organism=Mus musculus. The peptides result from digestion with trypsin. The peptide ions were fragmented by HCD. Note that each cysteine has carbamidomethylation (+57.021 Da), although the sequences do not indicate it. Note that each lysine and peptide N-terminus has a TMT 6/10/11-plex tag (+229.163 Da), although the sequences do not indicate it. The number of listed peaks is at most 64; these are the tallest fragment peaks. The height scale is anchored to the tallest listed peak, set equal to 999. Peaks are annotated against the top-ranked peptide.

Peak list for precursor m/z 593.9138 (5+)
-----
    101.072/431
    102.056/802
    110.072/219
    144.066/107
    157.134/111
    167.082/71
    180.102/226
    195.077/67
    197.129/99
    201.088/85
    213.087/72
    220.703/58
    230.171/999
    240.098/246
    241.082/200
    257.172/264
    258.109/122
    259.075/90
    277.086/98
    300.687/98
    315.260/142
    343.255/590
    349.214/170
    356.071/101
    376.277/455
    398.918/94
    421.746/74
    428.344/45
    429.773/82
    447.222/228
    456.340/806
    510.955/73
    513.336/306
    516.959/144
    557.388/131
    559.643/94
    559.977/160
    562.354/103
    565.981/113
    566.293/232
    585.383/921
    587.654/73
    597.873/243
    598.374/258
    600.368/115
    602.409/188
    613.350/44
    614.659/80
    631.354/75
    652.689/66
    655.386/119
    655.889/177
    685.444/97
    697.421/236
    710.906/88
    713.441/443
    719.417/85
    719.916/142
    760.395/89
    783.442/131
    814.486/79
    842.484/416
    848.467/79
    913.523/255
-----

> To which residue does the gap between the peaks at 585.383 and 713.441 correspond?
A residue mass of 128.059, that of glutamine (Q), matches the observed gap of 128.058.

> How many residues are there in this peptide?
Its length is 19 residues.

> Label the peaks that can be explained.
101.072 = Imm-Q, 102.056 = Imm-E, 110.072 = Imm-H, 201.088 = internal EA, 230.171 = tag ion, 240.098 = internal EQ-H2O, 257.172 = y2(2+), 258.109 = internal EQ, 259.075 = internal M(ox)E-H2O, 277.086 = internal M(ox)E, 300.687 = y3(2+), 315.260 = a1, 343.255 = b1, 349.214 = y4(2+), 376.277 = y1, 428.344 = a2, 456.340 = b2, 513.336 = y2, 557.388 = a3, 562.354 = y6-H3PO4(2+), 585.383 = b3, 597.873 = y7-H3PO4(2+), 598.374 = y7-H3PO4(2+) M+1, 600.368 = y3, 655.386 = y8-H3PO4(2+), 655.889 = y8-H3PO4(2+) M+1, 685.444 = a4, 697.421 = y4, 713.441 = b4, 719.417 = y9-H3PO4(2+), 719.916 = y9-H3PO4(2+) M+1, 783.442 = y10-H3PO4(2+), 814.486 = a5, 842.484 = b5, 913.523 = b6

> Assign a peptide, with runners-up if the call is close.
LLEQEALM(ox)EQQDAKS(ph)PSHK
Reliability: near certain, 99%

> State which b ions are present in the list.
b1, b2, b3, b4, b5 and b6.

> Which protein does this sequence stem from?
Formin-like protein 2 (Fmnl2, A2APV2), residues 1001 to 1019.

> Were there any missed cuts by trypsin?
Uncut after K14; total 1.

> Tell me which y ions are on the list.
y1, y2, y3 and y4.